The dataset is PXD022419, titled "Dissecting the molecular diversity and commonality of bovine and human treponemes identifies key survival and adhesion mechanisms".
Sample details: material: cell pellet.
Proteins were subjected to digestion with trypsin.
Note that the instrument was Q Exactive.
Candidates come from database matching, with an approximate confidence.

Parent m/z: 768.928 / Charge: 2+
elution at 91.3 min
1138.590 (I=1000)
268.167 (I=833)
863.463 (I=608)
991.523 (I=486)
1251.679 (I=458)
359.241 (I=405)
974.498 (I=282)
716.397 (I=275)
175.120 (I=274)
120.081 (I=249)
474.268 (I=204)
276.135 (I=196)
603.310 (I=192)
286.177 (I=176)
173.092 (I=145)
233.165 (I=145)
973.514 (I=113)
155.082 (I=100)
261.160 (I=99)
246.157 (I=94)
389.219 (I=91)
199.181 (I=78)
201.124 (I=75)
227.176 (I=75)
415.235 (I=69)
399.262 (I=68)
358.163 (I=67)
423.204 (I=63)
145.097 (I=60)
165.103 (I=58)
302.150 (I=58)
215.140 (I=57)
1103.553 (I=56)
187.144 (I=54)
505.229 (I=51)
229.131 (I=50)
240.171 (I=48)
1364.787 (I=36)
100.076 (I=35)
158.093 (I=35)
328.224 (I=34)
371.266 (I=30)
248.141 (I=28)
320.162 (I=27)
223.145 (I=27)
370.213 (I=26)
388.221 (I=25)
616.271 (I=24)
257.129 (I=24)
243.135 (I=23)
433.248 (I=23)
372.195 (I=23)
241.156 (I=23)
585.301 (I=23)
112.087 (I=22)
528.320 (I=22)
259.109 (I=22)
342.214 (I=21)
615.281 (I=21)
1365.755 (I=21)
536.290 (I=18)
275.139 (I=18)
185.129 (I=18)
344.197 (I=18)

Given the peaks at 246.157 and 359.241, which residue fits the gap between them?
That is a gap of 113.084, so it matches leucine or isoleucine (L/I) (residue mass 113.084).

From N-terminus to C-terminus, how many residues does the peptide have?
13 residues long.

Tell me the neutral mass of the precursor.
1535.841 Da; that is (m/z − 1.00728) times 2.

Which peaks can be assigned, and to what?
1138.590  y9
268.167  b3-H2O
863.463  y7
991.523  y8
1251.679  y10
359.241  y3
974.498  y8-NH3
716.397  y6
175.120  y1
120.081  imm(F)
474.268  y4
276.135  int(FQ)
603.310  y5
286.177  b3
173.092  b2
233.165  int(LF-CO)
973.514  y8-H2O
155.082  b2-H2O
261.160  int(LF)
246.157  y2
389.219  int(LFQ)
199.181  int(IL-CO)
227.176  int(IL)
399.262  b4
358.163  int(LED)
423.204  int(FQF)
145.097  a2
215.140  int(TI)
187.144  int(TI-CO)
505.229  int(FLED)
229.131  y2-NH3
158.093  y1-NH3
328.224  int(TIL)
371.266  a4
248.141  int(FQ-CO)
243.135  int(LE)
585.301  y5-H2O
112.087  imm(R-NH3)
528.320  b5-H2O
342.214  y3-NH3
536.290  int(LFQF)
185.129  int(IA)

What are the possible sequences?
ATILFQFLEDIAR (confidence 99%)

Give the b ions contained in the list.
b2, b3 and b4.

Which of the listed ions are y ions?
y1, y2, y3, y4, y5, y6, y7, y8, y9 and y10.

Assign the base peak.
Identity of m/z 1138.590: y9 - the last 9 residues (FQFLEDIAR), charge 1+.